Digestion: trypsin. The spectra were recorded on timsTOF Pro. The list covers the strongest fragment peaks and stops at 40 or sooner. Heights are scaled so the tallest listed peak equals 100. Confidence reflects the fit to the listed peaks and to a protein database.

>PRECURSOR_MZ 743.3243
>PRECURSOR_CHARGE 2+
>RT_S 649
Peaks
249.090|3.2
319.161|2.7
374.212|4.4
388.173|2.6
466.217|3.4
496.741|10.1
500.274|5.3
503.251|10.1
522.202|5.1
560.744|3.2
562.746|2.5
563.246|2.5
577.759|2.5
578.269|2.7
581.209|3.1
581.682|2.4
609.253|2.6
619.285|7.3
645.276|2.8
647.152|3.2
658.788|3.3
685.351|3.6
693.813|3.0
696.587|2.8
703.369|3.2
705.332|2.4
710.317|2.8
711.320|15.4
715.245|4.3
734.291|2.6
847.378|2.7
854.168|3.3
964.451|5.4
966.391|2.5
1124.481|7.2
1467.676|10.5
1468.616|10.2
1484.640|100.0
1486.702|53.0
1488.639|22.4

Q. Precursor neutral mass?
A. The calculation (m/z − 1.00728) × 2 returns 1484.634 Da.

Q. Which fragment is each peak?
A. 374.212 y4 | 503.251 y5 +E | 703.369 y7 +SI | 964.451 y9 +NM(+15.99) | 1124.481 y10 +C(+57.02) | 562.746 y10^2 | 619.285 y11^2 +L | 249.090 b2 +M(+15.99)T | 522.202 b4 +LC(+57.02) | 685.351 y7-H2O | 563.246 y10^2 iso1

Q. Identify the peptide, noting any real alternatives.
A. M(+15.99)TLC(+57.02)NM(+15.99)SIEGAAR, 0.99